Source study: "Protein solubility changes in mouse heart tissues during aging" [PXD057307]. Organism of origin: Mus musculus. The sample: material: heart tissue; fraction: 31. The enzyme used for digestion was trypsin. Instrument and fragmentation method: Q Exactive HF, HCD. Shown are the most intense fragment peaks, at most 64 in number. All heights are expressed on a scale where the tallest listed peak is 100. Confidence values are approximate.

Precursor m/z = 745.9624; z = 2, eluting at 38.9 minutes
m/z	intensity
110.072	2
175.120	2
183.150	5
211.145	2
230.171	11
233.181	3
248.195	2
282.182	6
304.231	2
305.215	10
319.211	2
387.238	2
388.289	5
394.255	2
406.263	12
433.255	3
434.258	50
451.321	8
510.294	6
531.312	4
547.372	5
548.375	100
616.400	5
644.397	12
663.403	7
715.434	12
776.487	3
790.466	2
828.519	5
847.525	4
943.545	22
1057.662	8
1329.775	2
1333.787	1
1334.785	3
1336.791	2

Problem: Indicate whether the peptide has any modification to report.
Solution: Yes, it is modified: a TMTpro tag on the N-terminus and a TMTpro tag on K8.

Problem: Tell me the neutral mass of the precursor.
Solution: Using (m/z − 1.00728) × 2, the mass is 1489.910 Da.

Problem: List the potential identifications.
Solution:
#1 (+304.21)-EPIALDPK(+304.21), 99%

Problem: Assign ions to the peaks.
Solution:
m/z 451.321: y1
m/z 548.375: y2
m/z 663.403: y3
m/z 776.487: y4
m/z 847.525: y5
m/z 1057.662: y7
m/z 434.258: b1
m/z 531.312: b2
m/z 644.397: b3
m/z 715.434: b4
m/z 828.519: b5
m/z 943.545: b6
m/z 406.263: a1
m/z 616.400: a3
m/z 183.150: internal-PI-CO
m/z 211.145: internal-PI
m/z 282.182: internal-PIA
m/z 510.294: internal-PIALD
m/z 305.215: tag ion

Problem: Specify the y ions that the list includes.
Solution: y1, y2, y3, y4, y5 and y7.

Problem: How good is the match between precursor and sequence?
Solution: Theoretical m/z = 745.9573, thus error = +6.8 ppm.